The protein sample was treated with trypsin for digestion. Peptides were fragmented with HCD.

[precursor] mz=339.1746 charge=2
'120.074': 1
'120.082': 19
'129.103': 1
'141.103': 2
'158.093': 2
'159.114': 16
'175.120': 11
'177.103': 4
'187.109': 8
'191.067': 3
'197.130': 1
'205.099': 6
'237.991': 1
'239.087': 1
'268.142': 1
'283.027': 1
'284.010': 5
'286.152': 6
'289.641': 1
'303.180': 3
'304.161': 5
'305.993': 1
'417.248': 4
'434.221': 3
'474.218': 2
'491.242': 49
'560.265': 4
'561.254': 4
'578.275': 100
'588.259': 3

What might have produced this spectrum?
VSGMQR, almost certain

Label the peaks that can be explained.
- y(1)-NH3, 158.093
- a(2), 159.114
- y(1), 175.120
- b(2), 187.109
- y(2)-NH3, 286.152
- y(5)++, 289.641
- y(2), 303.180
- y(3), 434.221
- y(4)-NH3, 474.218
- y(4), 491.242
- y(5)-H2O, 560.265
- y(5)-NH3, 561.254
- y(5), 578.275

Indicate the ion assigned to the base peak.
Ion y(5) is the peak at m/z 578.275: the last 5 residues (SGMQR), charge 1+.

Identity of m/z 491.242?
That peak, m/z 491.242, is y(4): the last 4 residues (GMQR), charge 1+.

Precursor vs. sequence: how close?
Calculated m/z 339.1736 implies an error of +3.0 ppm.

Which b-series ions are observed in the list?
b2.